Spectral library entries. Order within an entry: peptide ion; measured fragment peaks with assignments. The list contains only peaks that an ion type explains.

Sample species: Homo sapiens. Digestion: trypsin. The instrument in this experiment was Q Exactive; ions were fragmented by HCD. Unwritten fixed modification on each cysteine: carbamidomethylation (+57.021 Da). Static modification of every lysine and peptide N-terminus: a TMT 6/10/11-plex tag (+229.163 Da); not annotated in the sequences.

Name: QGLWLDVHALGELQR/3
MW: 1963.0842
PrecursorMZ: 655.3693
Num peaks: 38
158.092 5 y1-NH3
159.092 32 immonium W
175.119 25 y1
181.108 9 internal HA-CO
209.104 21 internal HA
229.118 6 internal LD
230.170 19 tag ion
237.135 16 internal VH
242.150 8 internal LQ
286.151 10 y2-NH3
300.155 8 internal LGE
308.172 7 internal VHA
322.188 6 internal HAL
330.234 5 a1
352.162 4 internal DVH
358.229 16 b1
371.192 5 internal ELQ
415.198 5 internal WLD
415.250 22 b2
416.261 15 y3
462.256 15 y8^2+
500.340 23 a3
528.334 70 b3
589.831 10 b8^2+
602.326 33 y5
686.419 11 a4
714.414 43 b4
715.411 71 y6
769.417 13 y7-NH3
786.447 86 y7
827.499 12 b5
923.507 19 y8
942.525 100 b6
1013.595 6 a7
1022.575 5 y9
1023.577 6 b7-H2O
1041.596 23 b7
1137.604 7 y10
Posterior probability: 99%

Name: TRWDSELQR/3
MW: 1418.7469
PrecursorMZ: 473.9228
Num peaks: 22
158.092 15 y1-NH3
159.092 34 immonium W
175.119 84 y1
230.170 100 tag ion
244.163 22 b2^2+
286.151 10 y2-NH3
303.178 15 y2
303.223 10 a1
331.218 33 b1
394.716 62 b4^2+
416.262 34 y3
438.232 9 b5^2+
470.293 26 b2-NH3
502.753 54 b6^2+
527.292 10 y4-H2O
545.304 24 y4
559.296 16 b7^2+
632.334 54 y5
656.372 9 b3-NH3
747.361 16 y6
771.400 10 b4-NH3
933.445 14 y7
Posterior probability: 99%

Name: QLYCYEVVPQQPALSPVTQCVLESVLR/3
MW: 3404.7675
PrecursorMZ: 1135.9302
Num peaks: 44
136.076 19 immonium Y
169.097 14 internal PA
169.134 4 internal VP-CO
175.119 9 y1
197.129 4 internal VP
198.124 10 internal PQ-CO
226.119 60 internal PQ
230.170 15 tag ion
257.125 5 internal QQ
282.182 8 internal PAL
293.114 5 internal YE
297.156 3 internal QPA
330.234 4 a1
354.178 56 internal PQQ
358.229 26 b1
369.214 4 internal PALS
471.314 24 b2
474.304 19 y4
522.267 4 internal PQQPA
603.346 10 y5
606.381 3 a3
634.377 29 b3
716.428 3 y6
766.416 5 a4
794.406 41 b4
957.467 20 b5
975.533 10 y8
1058.519 13 a6
1086.512 100 b6
1103.586 4 y9
1104.588 5 y9 13C
1157.588 5 a7
1185.583 71 b7
1204.636 12 y10
1205.640 13 y10 13C
1284.648 38 b8
1400.758 48 y12
1487.792 24 y13
1488.791 30 y13 13C
1600.866 4 y14
1768.961 29 y16
1769.960 39 y16 13C
2122.120 3 y19
2123.138 6 y19 13C
Posterior probability: 99%